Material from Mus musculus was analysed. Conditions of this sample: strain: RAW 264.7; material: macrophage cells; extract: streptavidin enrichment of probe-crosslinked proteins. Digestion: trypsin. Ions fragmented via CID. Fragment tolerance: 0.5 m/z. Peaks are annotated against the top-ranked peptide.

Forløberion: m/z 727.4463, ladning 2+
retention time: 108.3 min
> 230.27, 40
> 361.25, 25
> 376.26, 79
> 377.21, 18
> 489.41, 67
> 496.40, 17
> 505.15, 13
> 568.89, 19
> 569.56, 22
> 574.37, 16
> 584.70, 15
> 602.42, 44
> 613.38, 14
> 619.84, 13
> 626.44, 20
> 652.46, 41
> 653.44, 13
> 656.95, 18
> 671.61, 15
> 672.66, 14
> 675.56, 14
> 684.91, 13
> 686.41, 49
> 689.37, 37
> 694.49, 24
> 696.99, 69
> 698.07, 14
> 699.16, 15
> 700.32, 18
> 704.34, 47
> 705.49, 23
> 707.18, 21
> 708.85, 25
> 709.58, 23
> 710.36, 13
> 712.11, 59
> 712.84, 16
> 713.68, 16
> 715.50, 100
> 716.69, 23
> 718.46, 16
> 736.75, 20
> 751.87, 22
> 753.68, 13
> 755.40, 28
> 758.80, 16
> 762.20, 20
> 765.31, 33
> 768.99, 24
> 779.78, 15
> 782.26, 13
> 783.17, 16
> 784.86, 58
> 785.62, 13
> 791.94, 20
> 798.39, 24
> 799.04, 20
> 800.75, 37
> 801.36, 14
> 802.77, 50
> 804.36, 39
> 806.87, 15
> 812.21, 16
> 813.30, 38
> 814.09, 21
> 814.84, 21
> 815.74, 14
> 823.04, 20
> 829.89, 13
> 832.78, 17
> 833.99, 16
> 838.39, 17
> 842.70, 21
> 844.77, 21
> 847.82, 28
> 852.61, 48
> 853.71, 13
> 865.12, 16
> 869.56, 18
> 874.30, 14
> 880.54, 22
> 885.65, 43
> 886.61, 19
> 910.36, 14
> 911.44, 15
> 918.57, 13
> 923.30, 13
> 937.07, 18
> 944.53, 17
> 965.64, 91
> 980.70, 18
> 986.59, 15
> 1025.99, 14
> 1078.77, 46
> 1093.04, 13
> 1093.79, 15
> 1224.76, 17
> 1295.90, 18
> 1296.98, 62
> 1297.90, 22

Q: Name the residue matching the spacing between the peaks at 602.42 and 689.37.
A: That is a gap of 86.95, so it matches serine (S) (residue mass 87.03).

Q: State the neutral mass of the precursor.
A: Evaluating 2 × (m/z − 1.00728) gives 1452.878 Da.

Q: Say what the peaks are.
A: y1 +K[TMT6plex] 376.26 | y3 +YI 652.46 | y4 +L 765.31 | y5 +S 852.61 | y6 +L 965.64 | y7 +Q 1093.79 | b1 +[TMT6plex]-M 361.25 | b3 +QL 602.42 | b4 +S 689.37 | b5 +L 802.77 | b7 +YI 1078.77 | a3 574.37 | y2 or b2 489.41 | prec-H2O++ 718.46 | y1 M+1 377.21 | y3 M+1 653.44 | y5 M+1 853.71

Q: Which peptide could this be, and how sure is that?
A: [TMT6plex]-MQLSLYIK[TMT6plex], confident

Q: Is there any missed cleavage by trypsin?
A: No missed sites.

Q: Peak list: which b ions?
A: b1, b3, b4, b5 and b7.

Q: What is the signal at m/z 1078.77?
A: m/z 1078.77 represents b7, namely the first 7 residues (MQLSLYI), charge 1+.

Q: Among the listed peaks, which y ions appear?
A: y1, y3, y4, y5, y6 and y7.